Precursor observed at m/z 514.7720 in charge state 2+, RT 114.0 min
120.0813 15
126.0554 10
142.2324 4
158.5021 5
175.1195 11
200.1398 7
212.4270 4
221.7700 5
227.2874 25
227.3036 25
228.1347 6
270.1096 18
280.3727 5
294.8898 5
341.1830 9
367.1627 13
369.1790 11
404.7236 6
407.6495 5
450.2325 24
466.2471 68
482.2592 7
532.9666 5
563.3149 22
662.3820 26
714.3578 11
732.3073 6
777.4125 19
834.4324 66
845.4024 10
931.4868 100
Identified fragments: y9 (931.4868), y9²⁺ (466.2471), y8 (834.4324), y6 (662.3820), y4 (450.2325), y5 (563.3149), y7 (777.4125), int(PGD) (270.1096), b4 (367.1627), int(PGDV) (369.1790), y1 (175.1195), int(PGDVL) (482.2592)
Proposed sequence: PPGDVLSTSR - 0.99
PTMs: none
Elemental formula: C43H73N13O16
Mass error: -0.4 ppm
Explained intensity: 70%
Bond coverage: 7 of 9
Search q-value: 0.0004
Measured neutral mass: 1027.529 Da
Stretches of unproven order: S7-S9

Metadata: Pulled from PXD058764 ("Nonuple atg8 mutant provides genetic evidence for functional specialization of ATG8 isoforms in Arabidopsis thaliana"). The sample derives from Arabidopsis thaliana. Sample details: strain: Col-0; material: seedlings, 7-day-old; extract: streptavidin pull-down of biotinylated proteins, on-bead trypsin digest. Digestion was done with trypsin. Fragmentation: HCD; instrument: Orbitrap Exploris 480.